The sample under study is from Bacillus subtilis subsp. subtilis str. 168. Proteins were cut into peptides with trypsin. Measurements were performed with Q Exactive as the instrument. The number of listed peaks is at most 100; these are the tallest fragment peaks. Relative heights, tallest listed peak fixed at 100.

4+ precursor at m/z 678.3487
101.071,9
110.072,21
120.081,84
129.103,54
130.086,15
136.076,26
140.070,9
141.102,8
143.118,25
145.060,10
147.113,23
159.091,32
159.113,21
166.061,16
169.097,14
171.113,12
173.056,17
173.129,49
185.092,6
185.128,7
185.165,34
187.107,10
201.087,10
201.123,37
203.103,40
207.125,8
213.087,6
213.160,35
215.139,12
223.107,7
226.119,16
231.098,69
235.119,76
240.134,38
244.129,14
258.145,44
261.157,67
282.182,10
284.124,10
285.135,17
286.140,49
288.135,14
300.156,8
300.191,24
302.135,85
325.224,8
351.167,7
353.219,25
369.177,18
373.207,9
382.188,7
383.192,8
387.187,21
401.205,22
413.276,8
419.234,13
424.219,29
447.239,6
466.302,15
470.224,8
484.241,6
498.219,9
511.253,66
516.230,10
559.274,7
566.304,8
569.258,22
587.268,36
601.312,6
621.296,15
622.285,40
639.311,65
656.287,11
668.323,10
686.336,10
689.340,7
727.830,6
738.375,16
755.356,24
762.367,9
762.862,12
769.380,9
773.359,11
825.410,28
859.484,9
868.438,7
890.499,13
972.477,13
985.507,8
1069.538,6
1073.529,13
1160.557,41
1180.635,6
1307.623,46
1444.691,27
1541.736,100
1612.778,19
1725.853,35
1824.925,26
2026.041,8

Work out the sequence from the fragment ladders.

Precursor at m/z 678.3487 and 4+, hence neutral mass 2709.366 Da.

Beginning at water plus a proton (19.018), read the y ions from the C-terminus:
y1 147.113: +128.095 = K
y2 261.157: +114.044 = N
y3 424.219: +163.062 = Y
y4 511.253: +87.034 = S
y5 639.311: +128.058 = Q
y6 738.375: +99.064 = V
y7 825.410: +87.035 = S
y8 972.477: +147.067 = F
y9 1073.529: +101.052 = T
y10 1160.557: +87.028 = S
y11 1307.623: +147.066 = F
y12 1444.691: +137.068 = H
y13 1541.736: +97.045 = P
y14 1612.778: +71.042 = A
y15 1725.853: +113.075 = L/I
y16 1824.925: +99.072 = V
Gap from the last y ion to MH+: 885.45 = a gap, not read here

Reading the b ions from the N-terminus, with a proton (1.007) as the start:
b2 173.056: +172.049 = a gap consistent with D + G
b3 286.140: +113.084 = L/I
b4 387.187: +101.047 = T
b5 516.230: +129.043 = E
b6 587.268: +71.038 = A
b7 686.336: +99.068 = V
b8 773.359: +87.023 = S

b 773.359 plus y 1824.925 differs from the neutral mass plus two protons by 113.10 = L/I

Partial sequence: (172.049 Da)LTEAVSLVLAPHFSTFSVQSYNK. Leu and Ile weigh the same, so both are written L.

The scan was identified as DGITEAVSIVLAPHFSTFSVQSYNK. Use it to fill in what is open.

172.049 Da is DG, whose residues add up to 172.048.
Calculated mass 2709.365 Da; observed 2709.366 Da.

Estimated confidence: firm
Peaks accounted for: y13 1541.736 | internal TEA 302.135 | F immonium 120.081 | internal PH 235.119 | internal TE 231.098 | y2 261.157 | y4 511.253 | y5 639.311 | y1-H2O 129.103 | b3 286.140 | internal SI-CO 173.129 | y11 1307.623 | a3 258.145 | y10 1160.557 | y5-NH3 622.285 | internal TE-CO 203.103 | internal SI 201.123 | b6 587.268 | y15 1725.853 | internal IV 213.160 | internal IV-CO 185.165 | y3 424.219 | y7 825.410 | y12 1444.691 | y16 1824.925 | Y immonium 136.076 | internal GI-CO 143.118 | b8-H2O 755.356 | internal VSI 300.191 | y1 147.113 | internal GITE 401.205 | b6-H2O 569.258 | internal VS-CO 159.113 | H immonium 110.072 | b4 387.187 | y14 1612.778 | b4-H2O 369.177 | internal HF 285.135 | b2 173.056 | y6 738.375 | y5-H2O 621.296 | y1-NH3 130.086 | y2-NH3 244.129 | internal AP 169.097 | y9 1073.529 | y8 972.477 | internal IT 215.139 | y13-NH3²⁺ 762.862 | internal GI 171.113 | b8 773.359 | b7 686.336 | internal TEA-H2O 284.124 | b5 516.230 | internal EA 201.087 | internal LAP 282.182 | internal VS 187.107 | a2 145.060 | b7-H2O 668.323 | b5-H2O 498.219 | y13-H2O²⁺ 762.367 | Q immonium 101.071 | internal PH-CO 207.125 | internal AP-CO 141.102 | internal EAV 300.156 | internal SIVL 413.276 | internal PHF 382.188 | internal LA 185.128 | b9-H2O 868.438 | a6 559.274 | internal TE-H2O 213.087